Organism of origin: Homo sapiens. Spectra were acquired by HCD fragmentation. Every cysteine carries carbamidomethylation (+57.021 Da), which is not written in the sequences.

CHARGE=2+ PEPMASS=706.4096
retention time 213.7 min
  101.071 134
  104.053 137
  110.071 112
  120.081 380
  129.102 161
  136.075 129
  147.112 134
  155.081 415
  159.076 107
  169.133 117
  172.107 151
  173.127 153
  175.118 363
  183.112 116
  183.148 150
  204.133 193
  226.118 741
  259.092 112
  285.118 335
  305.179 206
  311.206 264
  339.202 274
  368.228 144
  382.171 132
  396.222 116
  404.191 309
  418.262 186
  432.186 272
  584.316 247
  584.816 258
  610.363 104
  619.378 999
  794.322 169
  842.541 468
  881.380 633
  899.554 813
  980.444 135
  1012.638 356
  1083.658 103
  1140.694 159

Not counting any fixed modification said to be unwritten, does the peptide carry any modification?
Nope.

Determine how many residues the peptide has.
Residue count: 15.

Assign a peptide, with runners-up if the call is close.
SSPGALGPTLLLTGK
Posterior probability: 0.99

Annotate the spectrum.
y1 = 147.112; y2 = 204.133; y3 = 305.179; y4 = 418.262; y8 = 842.541; y9 = 899.554; y10 = 1012.638; y12 = 1140.694; y13(2+) = 619.378; y1-H2O = 129.102; y13-H2O(2+) = 610.363; b5-H2O = 382.171; PGA internal = 226.118; PGAL internal = 339.202; PGALG internal = 396.222

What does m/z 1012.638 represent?
The peak at m/z 1012.638 belongs to y10, i.e. the last 10 residues (LGPTLLLTGK), charge 1+.